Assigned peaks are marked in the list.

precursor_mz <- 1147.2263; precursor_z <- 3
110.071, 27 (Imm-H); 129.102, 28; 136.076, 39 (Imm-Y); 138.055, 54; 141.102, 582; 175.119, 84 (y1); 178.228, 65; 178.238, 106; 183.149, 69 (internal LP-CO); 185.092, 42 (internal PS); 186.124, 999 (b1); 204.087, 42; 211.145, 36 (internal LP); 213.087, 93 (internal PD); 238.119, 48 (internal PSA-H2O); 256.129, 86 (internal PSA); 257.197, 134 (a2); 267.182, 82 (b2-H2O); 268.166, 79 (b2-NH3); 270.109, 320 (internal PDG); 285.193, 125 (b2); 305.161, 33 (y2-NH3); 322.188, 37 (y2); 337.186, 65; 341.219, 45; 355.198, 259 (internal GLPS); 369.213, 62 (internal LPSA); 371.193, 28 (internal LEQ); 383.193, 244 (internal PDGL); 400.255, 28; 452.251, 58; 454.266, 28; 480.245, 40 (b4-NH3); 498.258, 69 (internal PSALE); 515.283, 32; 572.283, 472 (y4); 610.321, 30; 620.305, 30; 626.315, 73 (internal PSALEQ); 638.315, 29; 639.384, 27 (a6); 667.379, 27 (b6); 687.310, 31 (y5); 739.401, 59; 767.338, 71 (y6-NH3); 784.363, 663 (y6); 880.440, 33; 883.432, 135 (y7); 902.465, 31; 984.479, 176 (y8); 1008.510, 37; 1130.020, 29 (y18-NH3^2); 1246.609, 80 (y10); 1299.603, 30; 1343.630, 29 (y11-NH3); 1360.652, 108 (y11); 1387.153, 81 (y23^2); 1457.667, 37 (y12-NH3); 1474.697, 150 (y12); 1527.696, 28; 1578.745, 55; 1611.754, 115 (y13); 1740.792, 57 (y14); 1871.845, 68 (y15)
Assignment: (cam)-KVPDGLPSALEQLYMEHNNVYTVPDSYFR [probable]
Modified residues: carbamidomethylation on the N-terminus
Molecular formula: C155H231N39O48S
Precursor error: +0.5 ppm
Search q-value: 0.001
Source protein: Fibromodulin (FMOD, Q06828)
Protein positions: 237-265
Species: Homo sapiens

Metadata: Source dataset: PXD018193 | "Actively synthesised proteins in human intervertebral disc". The sample analysed here came from Homo sapiens. Conditions of this sample: material: nucleus pulposus; clinical group: adolescent idiopathic scoliosis (young, non-degenerated); treatment: ex vivo explant culture with heavy arginine and lysine in hypoxia (1% oxygen); time: 7 days; medium: arginine- and lysine-free alpha-MEM with 10% dialysed FBS, Arg6 and Lys4. The proteins underwent trypsin digestion. Instrument and fragmentation method: Orbitrap Fusion Lumos, HCD.